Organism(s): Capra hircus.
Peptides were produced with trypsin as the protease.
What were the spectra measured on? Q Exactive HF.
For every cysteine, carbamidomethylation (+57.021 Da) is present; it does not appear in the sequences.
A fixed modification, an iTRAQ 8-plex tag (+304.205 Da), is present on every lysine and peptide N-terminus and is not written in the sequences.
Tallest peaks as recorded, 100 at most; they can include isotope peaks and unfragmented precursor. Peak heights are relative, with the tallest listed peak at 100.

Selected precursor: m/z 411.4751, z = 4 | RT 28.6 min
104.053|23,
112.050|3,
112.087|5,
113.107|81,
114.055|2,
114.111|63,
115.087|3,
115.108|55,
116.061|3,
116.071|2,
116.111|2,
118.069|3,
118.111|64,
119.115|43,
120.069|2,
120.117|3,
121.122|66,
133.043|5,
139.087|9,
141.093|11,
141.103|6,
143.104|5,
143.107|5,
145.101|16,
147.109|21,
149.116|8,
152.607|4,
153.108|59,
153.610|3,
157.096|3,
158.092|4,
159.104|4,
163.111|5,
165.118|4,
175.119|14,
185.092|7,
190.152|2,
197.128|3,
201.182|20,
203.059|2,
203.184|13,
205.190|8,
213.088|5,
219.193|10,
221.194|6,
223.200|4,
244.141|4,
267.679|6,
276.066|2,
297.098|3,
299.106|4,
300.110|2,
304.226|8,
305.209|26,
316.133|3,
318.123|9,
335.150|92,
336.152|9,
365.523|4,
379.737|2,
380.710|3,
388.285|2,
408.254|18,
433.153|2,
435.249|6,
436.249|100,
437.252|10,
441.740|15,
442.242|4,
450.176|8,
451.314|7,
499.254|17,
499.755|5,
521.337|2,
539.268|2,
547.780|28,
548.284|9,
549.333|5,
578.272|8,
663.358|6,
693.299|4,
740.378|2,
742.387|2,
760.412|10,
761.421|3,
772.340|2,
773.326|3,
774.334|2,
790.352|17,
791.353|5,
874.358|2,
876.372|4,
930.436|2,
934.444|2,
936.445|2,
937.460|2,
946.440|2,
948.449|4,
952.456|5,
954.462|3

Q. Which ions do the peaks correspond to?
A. imm. M = 104.053, imm. R-NH3 = 112.087, tag reporter = 113.107, tag reporter = 114.111, tag reporter = 115.108, tag reporter = 116.111, tag reporter = 118.111, tag reporter = 119.115, tag reporter = 120.117, tag reporter = 121.122, imm. C(cam) = 133.043, y1-NH3 = 158.092, y1 = 175.119, internal PD-CO = 185.092, internal PD = 213.088, internal DC = 276.066, y2-NH3 = 318.123, y2 = 335.150, y2 M+1 = 336.152, y6^3 = 365.523, a1 = 408.254, y3-NH3 = 433.153, b1 = 436.249, b1 M+1 = 437.252, y4^2 = 441.740, y4^2 M+1 = 442.242, y3 = 450.176, y5^2 = 499.254, y5^2 M+1 = 499.755, a2 = 521.337, y6-NH3^2 = 539.268, y6^2 = 547.780, y6^2 M+1 = 548.284, b2 = 549.333, internal DKD = 663.358, internal PDKD = 760.412, internal PDKD M+1 = 761.421

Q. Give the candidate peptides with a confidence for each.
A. MLPDKDCR
Reliability: firm

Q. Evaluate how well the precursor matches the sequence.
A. The theoretical m/z is 411.4771, which gives an error of -4.8 ppm.

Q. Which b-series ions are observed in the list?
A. b1 and b2.

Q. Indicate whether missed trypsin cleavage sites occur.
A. 1 left uncut: after K5.